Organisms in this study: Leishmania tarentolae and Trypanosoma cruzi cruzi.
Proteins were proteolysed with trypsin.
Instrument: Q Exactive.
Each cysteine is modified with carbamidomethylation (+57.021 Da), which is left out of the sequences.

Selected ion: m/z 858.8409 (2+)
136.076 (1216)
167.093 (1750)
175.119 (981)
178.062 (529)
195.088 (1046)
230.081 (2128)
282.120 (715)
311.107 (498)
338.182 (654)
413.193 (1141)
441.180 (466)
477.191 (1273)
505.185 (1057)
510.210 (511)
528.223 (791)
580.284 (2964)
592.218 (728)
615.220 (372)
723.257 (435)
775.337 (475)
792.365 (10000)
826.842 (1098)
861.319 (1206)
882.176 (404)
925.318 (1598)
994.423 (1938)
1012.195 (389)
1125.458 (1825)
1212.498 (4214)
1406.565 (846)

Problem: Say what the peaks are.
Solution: 175.119 is y1, 338.182 is y2, 580.284 is y4, 792.365 is y6, 994.423 is y8, 1125.458 is y9, 1212.498 is y10, 1406.565 is y12, 311.107 is b2, 505.185 is b4, 592.218 is b5, 723.257 is b6, 925.318 is b8, 775.337 is y6-NH3, 528.223 is b5-CH4SO, 861.319 is b8-CH4SO, 477.191 is a4, 826.842 is parent-CH4SO(2+), 167.093 is internal GH-CO, 195.088 is internal GH, 282.120 is internal GHS, 136.076 is imm. Y

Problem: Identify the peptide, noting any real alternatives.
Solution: YM(ox)GHSMSDPDNQYR
Reliability: 99%

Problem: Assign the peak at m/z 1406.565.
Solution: m/z 1406.565 = y12; the last 12 residues (GHSMSDPDNQYR), charge 1+.

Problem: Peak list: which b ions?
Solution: b2, b4, b5, b6 and b8.

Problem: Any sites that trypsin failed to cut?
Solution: No site was missed.